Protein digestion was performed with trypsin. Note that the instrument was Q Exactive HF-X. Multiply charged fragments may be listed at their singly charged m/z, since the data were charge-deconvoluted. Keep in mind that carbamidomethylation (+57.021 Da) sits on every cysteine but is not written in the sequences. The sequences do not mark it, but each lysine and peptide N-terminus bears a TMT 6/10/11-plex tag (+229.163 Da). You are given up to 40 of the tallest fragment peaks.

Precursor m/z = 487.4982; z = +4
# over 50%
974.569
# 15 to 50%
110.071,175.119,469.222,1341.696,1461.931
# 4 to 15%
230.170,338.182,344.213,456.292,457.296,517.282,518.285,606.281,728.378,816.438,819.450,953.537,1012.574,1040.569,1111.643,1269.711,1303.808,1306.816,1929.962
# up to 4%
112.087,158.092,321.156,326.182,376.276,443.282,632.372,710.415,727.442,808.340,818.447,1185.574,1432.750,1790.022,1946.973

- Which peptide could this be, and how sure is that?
  NVQRPESVSDHMYR [very strong, 99%]

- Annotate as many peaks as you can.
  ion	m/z
y1	175.12
y2	338.18
y3	469.22
y4	606.28
y6	808.34
b1	344.21
b2	443.28
b4	727.44
b6	953.54
b7	1040.57
b10	1341.70
y1-17	158.09
y2-17	321.16
b4-17	710.42
a7	1012.57
precursor	1946.97
immonium H	110.07
immonium R-17	112.09
whole tag	230.17

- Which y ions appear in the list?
  y1, y2, y3, y4 and y6.

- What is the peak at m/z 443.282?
  At m/z 443.282: b2, corresponding to the first 2 residues (NV), charge 1+.

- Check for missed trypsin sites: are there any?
  Zero missed sites.